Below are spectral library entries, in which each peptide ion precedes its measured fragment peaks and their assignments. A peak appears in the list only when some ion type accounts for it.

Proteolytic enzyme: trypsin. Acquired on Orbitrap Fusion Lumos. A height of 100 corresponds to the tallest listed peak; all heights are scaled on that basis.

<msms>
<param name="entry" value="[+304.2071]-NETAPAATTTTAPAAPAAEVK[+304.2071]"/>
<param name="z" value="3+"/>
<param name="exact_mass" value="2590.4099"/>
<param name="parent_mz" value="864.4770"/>
<productMz>141.102 169.097 185.092 203.102 240.134 311.171 341.181 369.176 451.320 459.782 468.244 550.389 579.343 649.347 679.430 702.374 720.384 750.468 821.507 860.477 888.473 900.550 918.557 931.517 959.512 989.593 1042.546 1060.549 1139.673 1143.593 1157.684 1161.603 1228.720 1244.640 1262.655 1329.765 1345.691 1363.700 1416.726 1434.740</productMz>
<I>6 19 7 2 25 4 7 13 32 19 4 23 8 14 14 8 100 15 6 2 21 3 66 1 27 10 5 13 1 3 50 6 3 1 1 1 3 4 4 5</I>
<ion>"AP-CO internal" "AP internal" "TT-H2O internal" "TT internal" "APA internal" "APAA internal" "TAPA internal" "PAAE internal" "y1" "y6 2+" "PAAEV internal" "y2" "y9 2+" "b3" "y3" "b4-H2O" "b4" "y4" "y5" "a6" "b6" "y6-H2O" "y6" "a7" "b7" "y7" "b8-H2O" "b8" "y9-H2O" "b9-H2O" "y9" "b9" "y10" "b10-H2O" "b10" "y11" "b11-H2O" "b11" "b12-H2O" "b12"</ion>
</msms>
Estimated confidence: 0.99

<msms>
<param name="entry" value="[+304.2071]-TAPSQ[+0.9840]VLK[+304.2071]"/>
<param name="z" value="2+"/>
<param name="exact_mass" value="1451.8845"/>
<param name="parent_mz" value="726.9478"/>
<productMz>305.215 406.263 413.202 449.307 451.321 459.290 477.299 564.405 661.383 663.474 717.941 762.432 790.428 792.517 861.498 879.551 889.494 976.599 1002.582 1047.635</productMz>
<I>16 54 8 17 100 10 65 39 9 23 7 8 37 13 6 9 42 85 40 25</I>
<ion>"whole tag" "b1" "PSQ[+0.9840]V internal" "a2" "y1" "b2-H2O" "b2" "y2" "b4" "y3" "precursor-H2O 2+" "a5" "b5" "y4" "a6" "y5" "b6" "y6" "b7" "y7"</ion>
</msms>
Estimated confidence: 0.99

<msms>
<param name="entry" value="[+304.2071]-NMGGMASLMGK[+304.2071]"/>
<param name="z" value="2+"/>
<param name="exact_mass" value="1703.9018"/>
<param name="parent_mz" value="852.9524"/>
<productMz>305.213 419.255 451.318 508.339 522.299 550.294 607.317 639.379 664.339 752.459 767.386 795.377 839.496 843.952 844.440 866.416 910.530 953.445 1041.569 1048.519 1066.531 1098.593 1155.618 1197.570 1286.654</productMz>
<I>45 65 100 58 19 28 26 52 27 25 20 60 39 22 25 54 32 62 11 12 41 19 24 42 15</I>
<ion>"whole tag" "b1" "y1" "y2" "a2" "b2" "b3" "y3" "b4" "y4" "a5" "b5" "y5" "precursor-H2O 2+" "precursor-NH3 2+" "b6" "y6" "b7" "y7" "b8-H2O" "b8" "y8" "y9" "b9" "y10"</ion>
</msms>
Estimated confidence: 0.90

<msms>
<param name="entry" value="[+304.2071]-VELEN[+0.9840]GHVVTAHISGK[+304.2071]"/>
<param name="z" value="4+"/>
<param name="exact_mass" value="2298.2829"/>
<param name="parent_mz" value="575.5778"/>
<productMz>110.071 195.087 201.123 294.155 305.214 310.114 310.149 376.287 395.202 404.282 409.184 409.218 423.262 451.319 451.603 470.610 508.340 533.324 542.782 592.316 595.372 608.370 641.850 646.408 683.369 692.373 708.456 718.887 727.892 762.924 775.450 845.516 890.477 916.553 919.500 939.511 947.498 1017.601 1084.550 1116.666 1183.627 1365.723 1454.781</productMz>
<I>59 3 2 2 5 4 2 2 2 12 2 2 6 12 2 2 27 28 57 27 100 6 20 17 37 12 22 19 15 5 15 5 10 2 2 1 18 2 3 2 1 1 1</I>
<ion>"imm H" "GH internal" "VT internal" "GHV internal" "whole tag" "N[+0.9840]GH internal" "TAH internal" "a1" "HISG internal" "b1" "N[+0.9840]GHV internal" "VTAH internal" "y5 2+" "y1" "y10 3+" "y11 3+" "y2" "b2" "b7 2+" "b8 2+" "y3" "y9 2+" "b9 2+" "b3" "b10-H2O 2+" "b10 2+" "y4" "b11-H2O 2+" "b11 2+" "y12 2+" "b4" "y5" "b5" "y6" "a6" "y15-H2O 2+" "b6" "y7" "b7" "y8" "b8" "b10-H2O" "b11"</ion>
</msms>
Estimated confidence: 0.99

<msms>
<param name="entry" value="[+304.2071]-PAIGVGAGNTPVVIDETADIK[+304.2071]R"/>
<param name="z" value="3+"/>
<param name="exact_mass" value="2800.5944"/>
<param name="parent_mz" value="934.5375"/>
<productMz>175.118 216.097 273.117 296.195 298.175 300.129 304.210 305.213 360.754 445.308 473.302 504.311 558.393 568.831 586.386 607.418 626.346 643.407 682.886 714.482 720.502 732.419 742.475 799.497 830.479 835.531 870.532 881.001 927.555 928.866 966.536 1002.054 1007.616 1030.565 1031.066 1041.594 1108.607 1109.110 1124.627 1136.655 1142.644 1234.661 1251.681 1364.765 1463.833 1562.899 1563.901 1659.954 1665.939 1760.995 1762.008 2003.087 2060.116 2216.195 2217.211</productMz>
<I>14 7 7 13 4 7 4 30 34 19 97 15 24 47 100 8 4 66 10 12 41 11 79 31 60 11 34 9 23 31 14 7 22 23 42 27 23 48 8 39 41 7 52 62 33 6 10 67 5 6 11 5 13 4 10</I>
<ion>"y1" "NT internal" "GNT internal" "PVV internal" "TPV internal" "GAGN internal" "y2 2+" "whole tag" "y3 2+" "a2" "b2" "y6 2+" "a3" "y7 2+" "b3" "y2" "y8 2+" "b4" "y9 2+" "a5" "y3" "y10 2+" "b5" "b6" "y12 2+" "y4" "b7" "y13 2+" "b8" "precursor-NH3 3+" "y15 2+" "y16 2+" "y6" "y17 2+" "y17 2+ iso1" "b9" "y19 2+" "y19 2+ iso1" "b10-H2O" "y7" "b10" "y8-NH3" "y8" "y9" "y10" "y11" "y11 iso1" "y12" "b15" "y13" "y13 iso1" "y16" "y17" "y19" "y19 iso1"</ion>
</msms>
Estimated confidence: 0.99